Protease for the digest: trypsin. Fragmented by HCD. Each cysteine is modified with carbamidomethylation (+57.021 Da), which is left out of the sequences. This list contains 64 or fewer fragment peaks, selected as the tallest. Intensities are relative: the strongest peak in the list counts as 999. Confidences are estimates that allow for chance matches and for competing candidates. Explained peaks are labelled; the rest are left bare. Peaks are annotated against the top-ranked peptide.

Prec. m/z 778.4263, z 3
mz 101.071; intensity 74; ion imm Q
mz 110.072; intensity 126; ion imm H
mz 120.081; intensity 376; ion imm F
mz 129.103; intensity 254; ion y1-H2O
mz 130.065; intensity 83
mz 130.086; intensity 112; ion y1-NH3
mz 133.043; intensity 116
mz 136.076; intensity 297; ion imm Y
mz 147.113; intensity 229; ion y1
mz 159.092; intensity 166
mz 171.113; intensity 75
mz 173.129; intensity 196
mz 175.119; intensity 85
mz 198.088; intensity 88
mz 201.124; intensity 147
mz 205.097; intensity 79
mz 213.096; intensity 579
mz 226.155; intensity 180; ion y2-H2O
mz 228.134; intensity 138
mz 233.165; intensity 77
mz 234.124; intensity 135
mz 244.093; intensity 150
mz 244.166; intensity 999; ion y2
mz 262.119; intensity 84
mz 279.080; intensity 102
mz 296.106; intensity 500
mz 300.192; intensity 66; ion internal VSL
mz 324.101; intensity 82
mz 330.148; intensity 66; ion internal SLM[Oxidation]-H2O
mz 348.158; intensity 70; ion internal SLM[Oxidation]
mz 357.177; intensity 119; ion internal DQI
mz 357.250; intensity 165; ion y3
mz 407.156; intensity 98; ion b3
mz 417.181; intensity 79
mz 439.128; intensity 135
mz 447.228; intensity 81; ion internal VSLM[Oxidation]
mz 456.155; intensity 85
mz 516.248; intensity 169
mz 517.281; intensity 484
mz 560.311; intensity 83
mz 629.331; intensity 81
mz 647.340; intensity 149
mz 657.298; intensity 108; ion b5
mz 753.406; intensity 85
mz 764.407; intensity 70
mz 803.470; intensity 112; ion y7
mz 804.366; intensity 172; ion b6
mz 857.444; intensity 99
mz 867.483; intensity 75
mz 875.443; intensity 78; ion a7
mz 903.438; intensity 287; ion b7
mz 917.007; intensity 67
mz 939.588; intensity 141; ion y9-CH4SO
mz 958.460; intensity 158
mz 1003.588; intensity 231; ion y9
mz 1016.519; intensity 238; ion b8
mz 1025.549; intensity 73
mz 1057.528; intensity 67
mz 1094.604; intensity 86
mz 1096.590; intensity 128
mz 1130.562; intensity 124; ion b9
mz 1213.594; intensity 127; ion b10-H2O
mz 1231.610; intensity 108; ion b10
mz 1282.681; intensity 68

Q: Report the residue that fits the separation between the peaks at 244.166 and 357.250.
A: A gap of 113.084 fits leucine or isoleucine (L/I), residue mass 113.084.

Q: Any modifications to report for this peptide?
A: Yes, record oxidation on M14.

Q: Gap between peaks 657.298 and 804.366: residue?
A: Spacing 147.068 -> phenylalanine (F), residue mass 147.068.

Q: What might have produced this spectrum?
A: YDQIHFVLNTVSLM[Oxidation]SVLIPK
Assignment confidence: high, 99%
Other candidates: none

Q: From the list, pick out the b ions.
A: b3, b5, b6, b7, b8, b9 and b10.